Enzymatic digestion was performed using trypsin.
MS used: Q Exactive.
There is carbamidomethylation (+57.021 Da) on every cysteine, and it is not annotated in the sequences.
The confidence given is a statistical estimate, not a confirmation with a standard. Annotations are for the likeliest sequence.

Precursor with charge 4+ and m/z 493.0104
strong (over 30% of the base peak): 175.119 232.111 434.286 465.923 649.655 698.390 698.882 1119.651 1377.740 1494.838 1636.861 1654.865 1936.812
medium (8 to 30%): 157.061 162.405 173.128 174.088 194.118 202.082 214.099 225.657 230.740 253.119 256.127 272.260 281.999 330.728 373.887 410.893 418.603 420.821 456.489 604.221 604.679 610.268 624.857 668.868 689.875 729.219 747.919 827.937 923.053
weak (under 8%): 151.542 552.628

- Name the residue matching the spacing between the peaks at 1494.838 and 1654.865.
  Measured gap 160.027 versus residue mass 160.031: a match to cysteine (C) with carbamidomethylation.

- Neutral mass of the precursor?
  1968.012 Da. Working: subtract the proton mass 1.00728 from the m/z, then multiply by 4.

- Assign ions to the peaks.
  175.119,y1
434.286,y7(2+)
1119.651,y9
373.887,y9(3+)
624.857,y10(2+)
698.390,y11(2+)
465.923,y11(3+)
1494.838,y12
747.919,y12(2+)
1654.865,y13
827.937,y13(2+)
202.082,b2
1377.740,y11-H2O
689.875,y11-NH3(2+)
1636.861,y13-H2O
174.088,a2

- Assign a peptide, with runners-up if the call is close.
  NSICVFEHDIGRPLRR
Match confidence: 99%

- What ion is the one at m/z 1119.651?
  That's y9 at m/z 1119.651, in other words the last 9 residues (HDIGRPLRR), charge 1+.